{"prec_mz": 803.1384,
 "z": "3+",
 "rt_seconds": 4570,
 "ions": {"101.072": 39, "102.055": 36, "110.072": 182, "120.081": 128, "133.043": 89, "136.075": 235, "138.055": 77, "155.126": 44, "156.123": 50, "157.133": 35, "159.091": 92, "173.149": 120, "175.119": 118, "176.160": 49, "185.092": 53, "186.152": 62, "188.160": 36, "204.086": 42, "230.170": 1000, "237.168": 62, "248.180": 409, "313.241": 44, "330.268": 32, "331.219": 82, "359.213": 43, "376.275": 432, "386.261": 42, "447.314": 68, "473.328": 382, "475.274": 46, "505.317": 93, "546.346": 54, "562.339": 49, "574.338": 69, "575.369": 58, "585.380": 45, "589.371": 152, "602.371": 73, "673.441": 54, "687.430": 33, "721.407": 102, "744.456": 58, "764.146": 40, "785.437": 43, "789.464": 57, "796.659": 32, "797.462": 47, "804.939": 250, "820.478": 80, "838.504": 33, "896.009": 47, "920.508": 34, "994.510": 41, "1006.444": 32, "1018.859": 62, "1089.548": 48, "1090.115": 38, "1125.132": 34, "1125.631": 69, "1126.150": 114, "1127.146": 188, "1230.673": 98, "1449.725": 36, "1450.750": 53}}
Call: [+229.1629]-TSGVFVK[+229.1629]PVNMGNLEK[+229.1629]
Match probability: 0.99
Next best: -
Modified residues: a TMT 6/10/11-plex tag on the N-terminus, a TMT 6/10/11-plex tag on K7 and a TMT 6/10/11-plex tag on K16
Chemical formula: C100[13C]12H186N23[15N]3O29S
Calculated monoisotopic mass: 2406.3913 Da
Intensity explained: 40%
Cleavages seen: 11 of 15
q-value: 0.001
From protein: Exostosin-like 2 (EXTL2, A0A8C0PZY2)
Residues: 259-274
Taxon: Canis lupus
Neutral mass: 2406.393 Da
Peaks accounted for: 102.055 = immonium E, 120.081 = immonium F, 230.170 = whole tag, 331.219 = b1, 376.275 = y1, 475.274 = b3, 505.317 = y2, 546.346 = a4, 574.338 = b4, 589.371 = b7^2, 687.430 = b9^2, 721.407 = b5, 744.456 = b10^2, 789.464 = y5, 797.462 = prec-17^3, 820.478 = b6, 920.508 = y6, 1230.673 = y9

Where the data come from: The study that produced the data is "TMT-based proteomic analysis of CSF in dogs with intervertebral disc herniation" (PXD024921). Species sampled: Canis lupus familiaris. Sample details: material: cerebrospinal fluid; multiplexed groups: intervertebral disc herniation and healthy control, with pooled internal standard. The peptides come from proteins digested with trypsin. The mass spectrometer used for acquisition was Q Exactive Plus.